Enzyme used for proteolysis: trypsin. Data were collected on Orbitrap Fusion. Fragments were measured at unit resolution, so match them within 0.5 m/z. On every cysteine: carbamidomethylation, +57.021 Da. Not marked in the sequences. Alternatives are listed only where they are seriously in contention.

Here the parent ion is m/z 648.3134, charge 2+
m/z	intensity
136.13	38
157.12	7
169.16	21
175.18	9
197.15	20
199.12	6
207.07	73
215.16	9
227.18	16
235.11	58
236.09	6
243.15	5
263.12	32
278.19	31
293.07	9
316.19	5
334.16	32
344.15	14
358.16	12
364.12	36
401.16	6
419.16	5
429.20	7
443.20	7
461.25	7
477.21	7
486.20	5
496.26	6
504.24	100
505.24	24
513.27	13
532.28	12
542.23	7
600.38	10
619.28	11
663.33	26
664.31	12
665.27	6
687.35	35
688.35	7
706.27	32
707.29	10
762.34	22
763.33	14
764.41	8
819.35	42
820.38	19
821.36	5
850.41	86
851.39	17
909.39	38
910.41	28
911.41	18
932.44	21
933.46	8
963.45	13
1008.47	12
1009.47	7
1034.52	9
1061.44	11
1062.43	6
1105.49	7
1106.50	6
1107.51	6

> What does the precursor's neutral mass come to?
Using (m/z − 1.00728) × 2, the mass is 1294.612 Da.

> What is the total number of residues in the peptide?
The peptide is 11 residues long.

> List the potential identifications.
AYEILSDPEMK, probability 99%

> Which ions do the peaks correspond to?
immonium Y (136.13); a2+ (207.07); b2+ (235.11); y2+ (278.19); b3+ (364.12); y7-H2O++ (401.16); b4+ (477.21); y4-H2O+ (486.20); y4+ (504.24); y4+ isotope (505.24); y5+ (619.28); y6+ (706.27); y6+ isotope (707.29); y7+ (819.35); y7+ isotope (820.38); y8+ (932.44); y8+ isotope (933.46); y9+ (1061.44); y9+ isotope (1062.43)

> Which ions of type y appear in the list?
y2, y4, y5, y6, y7, y8 and y9.

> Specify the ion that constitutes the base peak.
Identity of m/z 504.24: y4+ - the last 4 residues (PEMK), charge 1+.